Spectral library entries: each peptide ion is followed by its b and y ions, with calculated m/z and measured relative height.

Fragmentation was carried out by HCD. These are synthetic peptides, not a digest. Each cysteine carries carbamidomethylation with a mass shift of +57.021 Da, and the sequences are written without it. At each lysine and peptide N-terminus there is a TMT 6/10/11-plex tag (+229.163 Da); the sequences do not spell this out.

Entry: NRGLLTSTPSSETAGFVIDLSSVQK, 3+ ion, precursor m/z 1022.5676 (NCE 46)
344.21 | 17 b1
376.28 | 100 y1
392.26 | 11 b5++
442.78 | 8 b6++
486.30 | 27 b7++
500.31 | 17 b2
504.33 | 92 y2
536.82 | 37 b8++
603.40 | 30 y3
628.86 | 41 b10++
670.42 | 14 b4
672.38 | 21 b11++
690.43 | 45 y4
736.90 | 55 b12++
777.47 | 50 y5
783.50 | 16 b5
787.42 | 53 b13++
822.94 | 19 b14++
851.45 | 26 b15++
884.55 | 10 b6
890.55 | 26 y6
971.58 | 20 b7
1005.58 | 24 y7
1072.63 | 45 b8
1118.66 | 15 y8
1472.79 | 16 b12

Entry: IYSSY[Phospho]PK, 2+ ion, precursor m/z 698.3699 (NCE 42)
343.25 | 72 b1
376.28 | 22 y1
473.33 | 100 y2
506.32 | 28 b2
593.35 | 19 b3
680.38 | 23 b4
716.36 | 4 y3
803.39 | 5 y4
890.42 | 7 y5
923.41 | 5 b5
1053.49 | 6 y6

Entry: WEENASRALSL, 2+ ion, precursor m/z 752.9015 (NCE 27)
219.13 | 31 y2
416.25 | 54 b1
545.29 | 48 b2
551.78 | 72 b7++
559.36 | 9 y5
587.30 | 29 b8++
643.84 | 100 b9++
646.39 | 9 y6
674.33 | 44 b3
687.35 | 86 b10++
717.43 | 12 y7
788.38 | 22 b4
831.47 | 42 y8
859.41 | 17 b5
946.45 | 8 b6
960.51 | 29 y9
1089.55 | 35 y10

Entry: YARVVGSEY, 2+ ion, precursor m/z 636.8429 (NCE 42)
182.08 | 100 y1
311.12 | 10 y2
360.22 | 15 b4++
393.23 | 90 b1
409.76 | 5 b5++
438.27 | 20 b6++
464.27 | 100 b2
481.78 | 30 b7++
546.31 | 55 b8++
620.37 | 25 b3
719.44 | 15 b4
809.42 | 15 y7
818.51 | 10 b5
875.53 | 15 b6
880.45 | 80 y8
962.56 | 10 b7